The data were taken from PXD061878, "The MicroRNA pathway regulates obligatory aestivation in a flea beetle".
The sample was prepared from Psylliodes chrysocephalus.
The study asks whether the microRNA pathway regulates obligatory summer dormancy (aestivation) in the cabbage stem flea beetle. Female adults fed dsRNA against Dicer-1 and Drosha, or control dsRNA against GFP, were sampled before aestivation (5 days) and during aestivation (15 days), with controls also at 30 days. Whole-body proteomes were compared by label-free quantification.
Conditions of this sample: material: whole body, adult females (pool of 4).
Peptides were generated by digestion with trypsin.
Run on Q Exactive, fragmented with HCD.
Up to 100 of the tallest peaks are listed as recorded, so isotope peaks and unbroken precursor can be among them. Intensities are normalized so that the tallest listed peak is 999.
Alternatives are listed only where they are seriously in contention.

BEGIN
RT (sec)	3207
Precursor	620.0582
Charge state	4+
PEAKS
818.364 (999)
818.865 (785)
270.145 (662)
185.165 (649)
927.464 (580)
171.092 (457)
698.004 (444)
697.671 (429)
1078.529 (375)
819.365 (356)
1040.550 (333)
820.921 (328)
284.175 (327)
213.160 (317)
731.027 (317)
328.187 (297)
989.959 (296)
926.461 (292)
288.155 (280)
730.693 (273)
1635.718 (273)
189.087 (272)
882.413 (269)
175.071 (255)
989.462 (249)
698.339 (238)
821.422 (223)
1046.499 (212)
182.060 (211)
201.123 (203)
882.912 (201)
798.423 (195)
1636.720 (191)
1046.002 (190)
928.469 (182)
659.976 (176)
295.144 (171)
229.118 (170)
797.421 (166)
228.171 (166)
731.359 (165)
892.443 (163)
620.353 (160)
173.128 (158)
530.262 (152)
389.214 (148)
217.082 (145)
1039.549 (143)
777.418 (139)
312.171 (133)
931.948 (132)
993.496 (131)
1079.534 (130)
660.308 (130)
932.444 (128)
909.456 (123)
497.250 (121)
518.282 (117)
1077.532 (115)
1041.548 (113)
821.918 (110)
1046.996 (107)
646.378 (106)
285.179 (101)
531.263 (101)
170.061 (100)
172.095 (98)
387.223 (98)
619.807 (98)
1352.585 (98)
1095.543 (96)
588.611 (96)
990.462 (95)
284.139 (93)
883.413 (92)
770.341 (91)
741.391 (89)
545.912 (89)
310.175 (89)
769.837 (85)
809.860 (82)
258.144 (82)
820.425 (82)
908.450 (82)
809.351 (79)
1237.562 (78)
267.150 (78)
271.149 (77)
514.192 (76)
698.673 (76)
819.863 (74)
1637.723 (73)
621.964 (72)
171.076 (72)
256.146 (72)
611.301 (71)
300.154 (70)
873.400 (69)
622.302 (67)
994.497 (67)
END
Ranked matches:
1. SSIVLDVKPWDDETDMKELEK - 99%
PTMs: none
Error: -0.3 ppm
Intensity explained: 66%
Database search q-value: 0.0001
Protein match: Elongation factor 1-beta (PSYICH_LOCUS2090, A0A9P0CE77)
Residues: 134-154
Neutral mass: 2476.204 Da
Explained peaks: y13^2 = 818.36, y13^2 iso1 = 818.87, b3-18 = 270.15, internal IV-28 = 185.17, y17^3 iso1 = 698.00, y17^3 = 697.67, y13^2 iso2 = 819.37, internal IV = 213.16, y18^3 iso1 = 731.03, internal VLD = 328.19, y16^2 iso1 = 989.96, b3 = 288.16, y18^3 = 730.69, y13 = 1635.72, internal TD-28 = 189.09, y14^2 = 882.41, b2 = 175.07, y16^2 = 989.46, y17^3 iso2 = 698.34, y17^2 iso1 = 1046.50, internal SI = 201.12, y14^2 iso1 = 882.91, y13 iso1 = 1636.72, y17^2 = 1046.00, y16^3 = 659.98, internal LD = 229.12, internal VK = 228.17, y18^3 iso2 = 731.36, y7 = 892.44, internal SI-28 = 173.13, y6^2 = 389.21, internal TD = 217.08, y6 = 777.42, y15^2 = 931.95, y8 = 993.50, y16^3 iso1 = 660.31, y15^2 iso1 = 932.44, y8^2 = 497.25, y4 = 518.28, y17^2 iso2 = 1047.00, y5 = 646.38, b4 = 387.22, y11 = 1352.59, y18^2 = 1095.54, y14^3 = 588.61, y16^2 iso2 = 990.46, internal PW = 284.14, y14^2 iso2 = 883.41, y12^2 iso1 = 770.34, y13^3 = 545.91, y12^2 = 769.84, y2-18 = 258.14, y10 = 1237.56, b3-18 iso1 = 271.15, internal PWDD = 514.19, y17^3 iso3 = 698.67, y13^2 iso3 = 819.86, y13 iso2 = 1637.72, internal PW-28 = 256.15, y14-18^2 = 873.40, y8 iso1 = 994.50